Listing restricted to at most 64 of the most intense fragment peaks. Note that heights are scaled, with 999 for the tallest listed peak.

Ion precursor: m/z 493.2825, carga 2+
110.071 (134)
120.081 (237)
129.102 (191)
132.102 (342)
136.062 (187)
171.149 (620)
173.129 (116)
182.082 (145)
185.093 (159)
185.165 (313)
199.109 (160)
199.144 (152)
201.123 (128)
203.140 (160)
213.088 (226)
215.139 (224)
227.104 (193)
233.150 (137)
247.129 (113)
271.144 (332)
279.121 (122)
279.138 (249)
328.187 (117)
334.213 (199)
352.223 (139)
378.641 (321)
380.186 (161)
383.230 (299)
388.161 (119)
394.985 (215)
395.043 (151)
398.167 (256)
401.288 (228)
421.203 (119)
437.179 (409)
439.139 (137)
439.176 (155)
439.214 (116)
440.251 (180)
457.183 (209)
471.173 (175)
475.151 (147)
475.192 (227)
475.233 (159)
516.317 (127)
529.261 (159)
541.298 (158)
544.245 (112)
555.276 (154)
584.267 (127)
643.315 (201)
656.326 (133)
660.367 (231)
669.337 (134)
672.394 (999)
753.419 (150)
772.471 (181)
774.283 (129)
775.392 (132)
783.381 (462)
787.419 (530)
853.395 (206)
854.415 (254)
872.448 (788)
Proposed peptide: VVDPKDVTL (very likely, 95%)
Molecular formula: C44H76N10O15
Matched intensity: 25%
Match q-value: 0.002
From protein: GATOR1 complex protein DEPDC5 (DEPDC5, O75140)
Position in protein: 89-97
Organism: Homo sapiens
Neutral mass: 984.550 Da
Ion assignments:
110.071 (134) ?
120.081 (237) ?
129.102 (191) ?
132.102 (342) y1
136.062 (187) ?
171.149 (620) a2
173.129 (116) ?
182.082 (145) ?
185.093 (159) ?
185.165 (313) ?
199.109 (160) ?
199.144 (152) b2
201.123 (128) ?
203.140 (160) ?
213.088 (226) ?
215.139 (224) y2-H2O
227.104 (193) ?
233.150 (137) y2
247.129 (113) ?
271.144 (332) ?
279.121 (122) ?
279.138 (249) ?
328.187 (117) y6-NH3++
334.213 (199) ?
352.223 (139) ?
378.641 (321) ?
380.186 (161) ?
383.230 (299) ?
388.161 (119) ?
394.985 (215) ?
395.043 (151) ?
398.167 (256) ?
401.288 (228) ?
421.203 (119) ?
437.179 (409) ?
439.139 (137) ?
439.176 (155) ?
439.214 (116) ?
440.251 (180) VDPK internal
457.183 (209) ?
471.173 (175) ?
475.151 (147) ?
475.192 (227) ?
475.233 (159) ?
516.317 (127) ?
529.261 (159) ?
541.298 (158) PKDVT internal
544.245 (112) ?
555.276 (154) ?
584.267 (127) ?
643.315 (201) ?
656.326 (133) ?
660.367 (231) ?
669.337 (134) ?
672.394 (999) y6
753.419 (150) b7
772.471 (181) ?
774.283 (129) ?
775.392 (132) ?
783.381 (462) ?
787.419 (530) y7
853.395 (206) ?
854.415 (254) ?
872.448 (788) ?

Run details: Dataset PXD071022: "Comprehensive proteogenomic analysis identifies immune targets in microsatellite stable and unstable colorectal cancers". This sample is of Homo sapiens origin. Experimental condition: material: primary tumor tissue (rectum); clinical group: rectum adenocarcinoma; extract: HLA class I peptides (W6/32 immunoprecipitation). Peptides analyzed as is, no protease digest. The spectra were recorded on Orbitrap Ascend.